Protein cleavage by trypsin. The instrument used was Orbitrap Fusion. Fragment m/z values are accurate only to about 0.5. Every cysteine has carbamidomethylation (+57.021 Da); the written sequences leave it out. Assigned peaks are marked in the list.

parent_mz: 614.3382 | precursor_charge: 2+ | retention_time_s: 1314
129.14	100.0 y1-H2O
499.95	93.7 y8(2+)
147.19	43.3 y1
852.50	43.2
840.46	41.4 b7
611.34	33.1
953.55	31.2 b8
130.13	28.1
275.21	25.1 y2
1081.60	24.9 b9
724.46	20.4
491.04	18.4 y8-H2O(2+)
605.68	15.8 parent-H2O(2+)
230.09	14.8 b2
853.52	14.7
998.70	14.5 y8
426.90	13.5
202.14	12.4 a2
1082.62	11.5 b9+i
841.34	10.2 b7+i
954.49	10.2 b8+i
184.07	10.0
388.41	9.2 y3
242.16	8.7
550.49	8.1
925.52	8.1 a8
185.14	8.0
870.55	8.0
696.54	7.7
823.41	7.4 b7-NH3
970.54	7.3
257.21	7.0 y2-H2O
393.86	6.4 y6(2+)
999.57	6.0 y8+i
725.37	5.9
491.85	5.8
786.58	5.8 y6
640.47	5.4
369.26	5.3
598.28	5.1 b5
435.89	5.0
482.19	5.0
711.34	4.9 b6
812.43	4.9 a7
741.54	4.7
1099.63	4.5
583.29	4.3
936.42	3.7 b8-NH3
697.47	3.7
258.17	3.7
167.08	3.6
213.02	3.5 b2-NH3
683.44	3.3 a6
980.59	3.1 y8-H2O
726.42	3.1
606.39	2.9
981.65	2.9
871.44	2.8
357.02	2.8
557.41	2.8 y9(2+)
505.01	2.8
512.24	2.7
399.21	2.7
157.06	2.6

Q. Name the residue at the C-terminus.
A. Lysine (K)

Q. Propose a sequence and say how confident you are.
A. NDPDRLEIKK
ID confidence: 0.99
Other possibilities: -

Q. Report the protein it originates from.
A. Large ribosomal subunit protein bL33A (rpmG1, A0QS39), residues 31 to 40.

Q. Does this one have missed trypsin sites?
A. 2 found, after R5 and K9.

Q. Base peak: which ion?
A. The annotation at m/z 129.14 is y1-H2O, which stands for the last residue (K), charge 1+ after loss of water.

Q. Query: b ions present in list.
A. b2, b5, b6, b7, b8 and b9.